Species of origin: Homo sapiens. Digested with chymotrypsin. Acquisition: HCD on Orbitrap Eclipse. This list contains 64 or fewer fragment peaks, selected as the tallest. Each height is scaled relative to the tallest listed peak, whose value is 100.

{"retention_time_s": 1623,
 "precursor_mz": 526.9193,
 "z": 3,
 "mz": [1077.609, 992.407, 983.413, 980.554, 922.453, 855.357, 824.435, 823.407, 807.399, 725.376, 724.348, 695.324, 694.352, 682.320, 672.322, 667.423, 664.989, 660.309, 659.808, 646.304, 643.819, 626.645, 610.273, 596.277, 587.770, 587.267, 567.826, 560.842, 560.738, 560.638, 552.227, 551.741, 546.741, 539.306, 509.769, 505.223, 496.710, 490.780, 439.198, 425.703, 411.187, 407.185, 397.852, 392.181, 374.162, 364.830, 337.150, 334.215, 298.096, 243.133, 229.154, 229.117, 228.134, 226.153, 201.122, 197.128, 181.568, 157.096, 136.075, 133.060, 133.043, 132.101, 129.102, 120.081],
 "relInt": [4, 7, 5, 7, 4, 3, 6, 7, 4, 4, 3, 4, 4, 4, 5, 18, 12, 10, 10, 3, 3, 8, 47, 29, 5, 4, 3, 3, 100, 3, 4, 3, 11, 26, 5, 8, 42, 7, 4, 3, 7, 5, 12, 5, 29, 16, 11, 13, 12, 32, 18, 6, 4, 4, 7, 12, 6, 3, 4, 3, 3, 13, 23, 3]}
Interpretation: HC(+57.02)AARSGHDQVVEL
Estimated probability: 99%
Calculated monoisotopic mass: 1577.7369 Da; Matched intensity: 47%; Protein: Ankyrin-2 (ANK2, Q01484); Order not shown by the fragments: H1-C2, A3-R5, S6-H8
Ions assigned: 132.101 = y1 | 298.096 = b2 | 596.277 = b5 | 439.198 = b8++ | 992.407 = b9 | 496.710 = b9++ | 560.738 = b10++ | 610.273 = b11++ | 659.808 = b12++ | 243.133 = y2-H2O | 551.741 = b10-H2O++ | 552.227 = b10-NH3++ | 201.122 = internal VE-CO | 229.117 = internal VE | 133.043 = immonium C(cam) | 660.309 = b12++ 13C
Likely co-fragmented peptide: VGAC(+57.02)NPPTDPGRKPL (3+, m/z 526.94): 157.096 = b2 | 228.134 = b3 | 229.154 = y2 | 667.423 = y6 | 980.554 = y9 | 1077.609 = y10